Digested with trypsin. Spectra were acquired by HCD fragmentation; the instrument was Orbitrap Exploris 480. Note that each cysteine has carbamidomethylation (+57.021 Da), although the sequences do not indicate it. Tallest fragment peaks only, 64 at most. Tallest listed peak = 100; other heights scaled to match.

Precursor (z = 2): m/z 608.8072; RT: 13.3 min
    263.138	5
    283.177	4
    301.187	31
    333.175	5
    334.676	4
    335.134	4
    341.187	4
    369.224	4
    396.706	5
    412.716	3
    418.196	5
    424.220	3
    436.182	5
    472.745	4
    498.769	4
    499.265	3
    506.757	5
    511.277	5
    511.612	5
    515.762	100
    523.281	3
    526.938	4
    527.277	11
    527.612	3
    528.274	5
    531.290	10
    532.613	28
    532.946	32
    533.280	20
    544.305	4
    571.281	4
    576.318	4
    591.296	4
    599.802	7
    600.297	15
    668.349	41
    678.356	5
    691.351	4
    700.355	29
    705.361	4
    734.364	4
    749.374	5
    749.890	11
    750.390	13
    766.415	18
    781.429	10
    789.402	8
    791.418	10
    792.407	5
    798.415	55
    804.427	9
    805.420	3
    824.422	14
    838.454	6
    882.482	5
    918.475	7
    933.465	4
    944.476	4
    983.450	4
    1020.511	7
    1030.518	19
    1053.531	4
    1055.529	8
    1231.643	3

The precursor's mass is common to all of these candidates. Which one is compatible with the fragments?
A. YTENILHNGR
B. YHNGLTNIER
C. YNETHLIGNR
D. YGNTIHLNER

The answer is D, YGNTIHLNER. Looking at matched b and y ions, we get 3 for A, 3 for B, 2 for C and 10 for D.

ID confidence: 99%
Assignments:
y5++	334.676
b3	335.134
b4	436.182
y8++	498.769
y9++	527.277
y4	531.290
precursor-H2O++	599.802
precursor-NH3++	600.297
y5	668.349
y6	781.429
y7	882.482
y9	1053.531